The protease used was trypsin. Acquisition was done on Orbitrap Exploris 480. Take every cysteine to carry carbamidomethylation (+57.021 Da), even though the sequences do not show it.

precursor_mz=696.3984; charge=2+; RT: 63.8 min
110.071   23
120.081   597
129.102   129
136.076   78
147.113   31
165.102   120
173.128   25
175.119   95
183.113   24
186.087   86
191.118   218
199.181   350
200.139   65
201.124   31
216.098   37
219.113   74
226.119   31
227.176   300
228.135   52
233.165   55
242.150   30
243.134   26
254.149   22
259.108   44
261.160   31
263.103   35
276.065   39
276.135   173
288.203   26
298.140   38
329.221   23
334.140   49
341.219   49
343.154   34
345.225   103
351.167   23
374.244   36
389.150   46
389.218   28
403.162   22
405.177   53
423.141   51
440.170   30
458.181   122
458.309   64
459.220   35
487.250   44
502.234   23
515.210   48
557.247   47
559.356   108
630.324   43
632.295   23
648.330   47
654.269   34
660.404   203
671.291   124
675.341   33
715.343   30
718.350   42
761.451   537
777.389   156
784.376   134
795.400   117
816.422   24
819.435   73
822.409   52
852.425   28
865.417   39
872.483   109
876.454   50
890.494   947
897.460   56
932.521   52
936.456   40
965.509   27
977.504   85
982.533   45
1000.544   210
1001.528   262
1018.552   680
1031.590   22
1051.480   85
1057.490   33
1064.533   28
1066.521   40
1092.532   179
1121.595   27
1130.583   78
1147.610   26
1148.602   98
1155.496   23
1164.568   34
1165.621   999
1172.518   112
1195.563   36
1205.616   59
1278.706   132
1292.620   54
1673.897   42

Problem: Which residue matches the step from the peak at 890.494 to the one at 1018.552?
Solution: The two peaks differ by 128.058; this matches glutamine (Q), residue mass 128.059.

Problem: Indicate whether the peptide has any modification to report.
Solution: No, nothing to report.

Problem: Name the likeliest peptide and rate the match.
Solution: ILFQETTTIGLR
Reliability: 99%
Other contenders: none close

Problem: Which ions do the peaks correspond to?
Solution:
  120.081 immonium F
  175.119 y1
  199.181 a2
  227.176 b2
  233.165 internal LF-CO
  261.160 internal LF
  276.135 internal FQ
  288.203 y2
  345.225 y3
  374.244 b3
  389.218 internal LFQ
  405.177 internal FQE
  458.309 y4
  559.356 y5
  660.404 y6
  761.451 y7
  872.483 y8-H2O
  890.494 y8
  1000.544 y9-H2O
  1001.528 y9-NH3
  1018.552 y9
  1147.610 y10-H2O
  1148.602 y10-NH3
  1165.621 y10
  1278.706 y11
Likely interfering peptide: NLLDAFAGESQAR (2+), giving b2 228.135, b3 341.219, y7 718.350, y8 865.417, y9 936.456, y10 1051.480, y11 1164.568